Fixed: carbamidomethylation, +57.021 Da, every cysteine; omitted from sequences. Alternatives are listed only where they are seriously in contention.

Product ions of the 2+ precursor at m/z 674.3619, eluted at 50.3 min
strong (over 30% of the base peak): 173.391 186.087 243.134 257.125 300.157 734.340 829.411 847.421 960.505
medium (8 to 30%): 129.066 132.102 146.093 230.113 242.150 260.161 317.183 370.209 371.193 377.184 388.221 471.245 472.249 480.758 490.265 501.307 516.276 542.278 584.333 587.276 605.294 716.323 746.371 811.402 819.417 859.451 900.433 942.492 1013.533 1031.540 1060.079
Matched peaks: y1 +L = 132.102 | y2 +Q = 260.161 | y3 +G = 317.183 | y4 +A = 388.221 | y5 +I = 501.307 | b3 +TGA = 230.113 | b4 +F = 377.184 | b5 +L = 490.265 | b6 +D = 605.294 | b7 +E = 734.340 | b8 +L = 847.421 | b9 +I = 960.505 | b10 +A = 1031.540 | y2-18 = 242.150 | y2-17 = 243.134 | y3-17 = 300.157 | y4-18 = 370.209 | y4-17 = 371.193 | b5-18 = 472.249 | b6-18 = 587.276 | b7-18 = 716.323 | b8-18 = 829.411 | b9-18 = 942.492 | b10-18 = 1013.533 | int GA = 129.066 | int GQ = 186.087 | int AGQ = 257.125 | int LDEL = 471.245
Call: TGAFLDELIAGQL (prob. 0.99)
Theoretical neutral mass: 1346.7082 Da | Precursor error: +0.8 ppm | Bond coverage: 10 of 12 | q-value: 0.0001 | Protein: Anthranilate phosphoribosyltransferase (trpD, A0A0D8FU01) | Organism: Ferrimicrobium acidiphilum | Order not fixed by the main ion series: T1-A3

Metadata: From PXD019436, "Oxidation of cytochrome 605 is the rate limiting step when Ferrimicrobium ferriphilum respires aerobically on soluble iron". The sample derives from Ferrimicrobium acidiphilum DSM 19497. Sample details: run type: fraction series; strain: DSM 19497; material: cells; fraction: basic reverse phase fraction 11. The peptides come from proteins digested with trypsin. Acquisition details: instrument Orbitrap Fusion, fragmentation HCD.